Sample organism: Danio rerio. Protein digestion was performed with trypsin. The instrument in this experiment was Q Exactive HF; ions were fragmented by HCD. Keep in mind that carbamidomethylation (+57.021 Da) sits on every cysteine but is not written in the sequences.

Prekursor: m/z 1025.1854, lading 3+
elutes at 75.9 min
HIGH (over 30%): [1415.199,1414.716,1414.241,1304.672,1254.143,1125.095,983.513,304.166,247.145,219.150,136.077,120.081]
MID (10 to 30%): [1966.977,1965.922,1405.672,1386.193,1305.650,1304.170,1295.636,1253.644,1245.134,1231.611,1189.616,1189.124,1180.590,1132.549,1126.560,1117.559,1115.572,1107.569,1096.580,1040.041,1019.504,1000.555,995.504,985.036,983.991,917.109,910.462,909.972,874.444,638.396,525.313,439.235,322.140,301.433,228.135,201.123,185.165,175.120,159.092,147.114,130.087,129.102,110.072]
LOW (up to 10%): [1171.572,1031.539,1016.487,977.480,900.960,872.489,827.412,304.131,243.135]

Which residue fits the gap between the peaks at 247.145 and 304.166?
Spacing 57.021 -> glycine (G), residue mass 57.021.

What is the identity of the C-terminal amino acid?
That is lysine (K).

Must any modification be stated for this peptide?
None to report.

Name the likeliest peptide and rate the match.
FVGYTEQGLIFAENFNKDQAYLHQLK [99%]

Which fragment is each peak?
y1 at 147.114; y4 at 525.313; y5 at 638.396; y7 at 872.489; y8 at 1000.555; y9 at 1115.572; y14²⁺ at 874.444; y15²⁺ at 909.972; y16²⁺ at 983.513; y17²⁺ at 1040.041; y18²⁺ at 1096.580; y19²⁺ at 1125.095; y20²⁺ at 1189.124; y21²⁺ at 1253.644; y22²⁺ at 1304.170; b2 at 247.145; b3 at 304.166; y1-H2O at 129.102; y1-NH3 at 130.087; y15-H2O²⁺ at 900.960; y17-NH3²⁺ at 1031.539; y20-NH3²⁺ at 1180.590; y21-NH3²⁺ at 1245.134; y22-NH3²⁺ at 1295.636; y24-NH3²⁺ at 1405.672; b9-H2O at 977.480; a2 at 219.150; parent-NH3³⁺ at 1019.504; internal GYT-H2O at 304.131; internal GYT at 322.140; imm H at 110.072; imm F at 120.081; imm Y at 136.077; y20²⁺ iso1 at 1189.616; y21²⁺ iso1 at 1254.143; y22²⁺ iso1 at 1304.672

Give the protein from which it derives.
MHC class II antigen (mhc2dab, Q8MGW8), residues 64 to 89.